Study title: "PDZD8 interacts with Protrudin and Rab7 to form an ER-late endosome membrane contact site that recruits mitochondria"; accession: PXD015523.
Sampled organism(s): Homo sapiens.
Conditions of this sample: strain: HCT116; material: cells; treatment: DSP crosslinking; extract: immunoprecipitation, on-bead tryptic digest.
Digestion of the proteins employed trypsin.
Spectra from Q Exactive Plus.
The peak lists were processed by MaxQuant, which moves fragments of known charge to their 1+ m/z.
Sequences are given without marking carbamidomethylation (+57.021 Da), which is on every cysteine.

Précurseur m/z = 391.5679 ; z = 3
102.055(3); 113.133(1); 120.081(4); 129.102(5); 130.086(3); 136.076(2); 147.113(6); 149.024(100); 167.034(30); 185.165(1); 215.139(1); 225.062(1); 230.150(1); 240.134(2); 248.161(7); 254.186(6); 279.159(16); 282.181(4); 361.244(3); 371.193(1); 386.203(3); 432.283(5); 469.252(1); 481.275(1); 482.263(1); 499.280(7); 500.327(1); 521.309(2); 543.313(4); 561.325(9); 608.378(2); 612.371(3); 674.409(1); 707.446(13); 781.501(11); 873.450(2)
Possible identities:
- KQELLEALTK (99%)
Precursor mass error: +0.5 ppm
Matched intensity: 23%
Backbone bonds with an ion: 7 of 9
Source protein: X-ray repair cross-complementing protein 6 (XRCC6, P12956)
Species: Homo sapiens
What each peak is: 102.06 E immonium; 120.08 b2-H2O++; 129.10 y1-H2O; 130.09 y1-NH3; 147.11 y1; 230.15 y2-H2O; 240.13 b2-NH3; 248.16 y2; 361.24 y3; 371.19 internal-QEL; 386.20 b3; 432.28 y4; 481.28 b4-H2O; 482.26 b4-NH3; 543.31 y5-H2O; 561.33 y5; 612.37 b5; 674.41 y6